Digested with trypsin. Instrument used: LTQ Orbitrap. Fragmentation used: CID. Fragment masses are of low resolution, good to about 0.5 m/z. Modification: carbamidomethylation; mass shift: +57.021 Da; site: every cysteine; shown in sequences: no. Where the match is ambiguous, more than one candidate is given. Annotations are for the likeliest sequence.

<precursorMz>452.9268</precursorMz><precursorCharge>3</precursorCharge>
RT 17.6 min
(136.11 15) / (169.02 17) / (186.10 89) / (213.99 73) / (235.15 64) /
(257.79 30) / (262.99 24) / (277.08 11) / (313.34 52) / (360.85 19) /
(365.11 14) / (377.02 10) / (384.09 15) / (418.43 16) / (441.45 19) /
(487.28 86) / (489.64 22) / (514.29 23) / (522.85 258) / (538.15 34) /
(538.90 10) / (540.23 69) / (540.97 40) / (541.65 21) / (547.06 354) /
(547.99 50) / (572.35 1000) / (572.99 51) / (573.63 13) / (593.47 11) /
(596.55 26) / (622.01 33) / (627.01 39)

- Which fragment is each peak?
  522.85: y10++
572.35: y11++ +V
622.01: y12++ +V
213.99: b2 +NV
313.34: b3 +V
186.10: a2
487.28: y4 or y9++

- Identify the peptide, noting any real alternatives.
  NVVAGANPM[Oxidation]VLKK
Assignment confidence: 0.99
Not ruled out: nothing close

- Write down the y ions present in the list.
  y10, y11 and y12.

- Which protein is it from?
  Chaperonin GroEL (groL, A0A1F2PEH1, Acetobacterium wieringae), residues 105 to 117.

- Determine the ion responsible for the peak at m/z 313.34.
  The ion b3 gives the peak at m/z 313.34; it corresponds to the first 3 residues (NVV), charge 1+.